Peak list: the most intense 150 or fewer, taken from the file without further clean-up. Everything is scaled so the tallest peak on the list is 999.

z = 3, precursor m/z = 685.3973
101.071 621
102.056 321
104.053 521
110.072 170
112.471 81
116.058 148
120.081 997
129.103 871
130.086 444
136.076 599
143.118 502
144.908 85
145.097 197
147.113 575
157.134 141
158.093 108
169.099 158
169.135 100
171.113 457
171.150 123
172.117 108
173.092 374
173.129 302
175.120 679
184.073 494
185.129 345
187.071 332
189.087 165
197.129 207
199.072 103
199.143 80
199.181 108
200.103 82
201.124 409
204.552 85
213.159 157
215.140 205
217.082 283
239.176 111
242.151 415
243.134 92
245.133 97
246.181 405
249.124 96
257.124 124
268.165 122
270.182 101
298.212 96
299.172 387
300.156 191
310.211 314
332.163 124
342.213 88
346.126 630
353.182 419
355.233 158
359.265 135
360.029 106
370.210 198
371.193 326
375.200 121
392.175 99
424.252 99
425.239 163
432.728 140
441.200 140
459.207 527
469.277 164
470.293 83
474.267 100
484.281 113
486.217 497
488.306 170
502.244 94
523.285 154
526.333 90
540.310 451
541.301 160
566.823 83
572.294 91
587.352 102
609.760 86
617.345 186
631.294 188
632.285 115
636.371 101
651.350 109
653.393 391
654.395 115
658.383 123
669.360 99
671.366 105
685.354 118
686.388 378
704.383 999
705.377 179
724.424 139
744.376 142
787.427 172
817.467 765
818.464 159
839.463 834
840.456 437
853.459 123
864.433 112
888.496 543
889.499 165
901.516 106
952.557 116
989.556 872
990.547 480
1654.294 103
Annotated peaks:
mz,ion
147.113,y1 +K
246.181,y2 +V
359.265,y3 +I
488.306,y4 +E
617.345,y5 +E
704.383,y6 +S
817.467,y7 +L
888.496,y8 +A
989.556,y9 +T
171.113,b2 +VA
299.172,b3 +Q
469.277,b5 +GL
540.310,b6 +A
653.393,b7 +L
839.463,b9 +AD
952.557,b10 +I
129.103,y1-H2O
130.086,y1-NH3
470.293,y4-H2O
523.285,b6-NH3
636.371,b7-NH3
143.118,a2
242.151,internal GLA
257.124,internal AQG
298.212,internal LAL
300.156,internal LAD
346.126,internal SEE
355.233,internal GLAL
370.210,internal AQGL
371.193,internal ALAD
459.207,internal LSEE
101.071,Imm-Q
102.056,Imm-E
172.117,b2 M+1
654.395,b7 M+1
818.464,y7 M+1
889.499,y8 M+1
Best hit: VAQGLALADIITALSEEIVK [99%]
Molecular formula: C92H160N22O30 | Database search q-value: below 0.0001 | Precursor neutral mass: 2053.170 Da

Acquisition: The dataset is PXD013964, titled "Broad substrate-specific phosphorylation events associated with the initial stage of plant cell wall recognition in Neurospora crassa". Species: Neurospora crassa. Recorded for this sample: strain: FGSC 2489; genotype: wild type; medium: Vogel's salts, pre-grown on 2% sucrose; treatment: D-galacturonic acid + L-rhamnose; dose: 1 mM each; time: 2 minute. Enzyme: trypsin. Acquired on Q Exactive.